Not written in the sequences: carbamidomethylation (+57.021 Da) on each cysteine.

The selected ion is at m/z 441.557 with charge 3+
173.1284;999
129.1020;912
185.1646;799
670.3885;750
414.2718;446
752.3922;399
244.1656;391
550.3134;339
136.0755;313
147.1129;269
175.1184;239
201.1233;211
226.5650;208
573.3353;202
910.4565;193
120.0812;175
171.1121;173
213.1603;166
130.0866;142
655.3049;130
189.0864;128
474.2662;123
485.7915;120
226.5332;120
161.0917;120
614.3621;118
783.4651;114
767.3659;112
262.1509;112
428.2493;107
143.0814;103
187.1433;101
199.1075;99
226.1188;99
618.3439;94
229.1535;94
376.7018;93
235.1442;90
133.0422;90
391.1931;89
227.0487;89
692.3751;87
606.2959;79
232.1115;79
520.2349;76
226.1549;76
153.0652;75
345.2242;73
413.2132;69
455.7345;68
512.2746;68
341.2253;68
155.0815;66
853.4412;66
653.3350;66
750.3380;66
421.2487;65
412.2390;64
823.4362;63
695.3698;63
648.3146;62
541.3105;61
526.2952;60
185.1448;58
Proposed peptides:
- SLDGPTPEIHEK, probability 98%
PTMs: none
Formula: C57H91N15O21
Intensity explained: 30%
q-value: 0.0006
Taxon: Fervidobacterium pennivorans
Measured neutral mass: 1321.649 Da
Specificity: one end was not made by the enzyme
Order taken from the database: S1-L2, D3-P5, P7-E8, H10-E11
Peak labels:
ion	m/z
y1	147.1129
y3	413.2132
y4	526.2952
y6	752.3922
y6^2	376.7018
y7	853.4412
b2	201.1233
b9	910.4565
y1-H2O	129.1020
y1-NH3	130.0866
a2	173.1284

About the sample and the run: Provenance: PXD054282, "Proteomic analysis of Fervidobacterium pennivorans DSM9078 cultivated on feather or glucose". The sample under study is from Fervidobacterium pennivorans DSM 9078. Sample details: strain: DSM 9078; genome: CP003260. Digested with trypsin. Acquisition instrument: Orbitrap Exploris 480.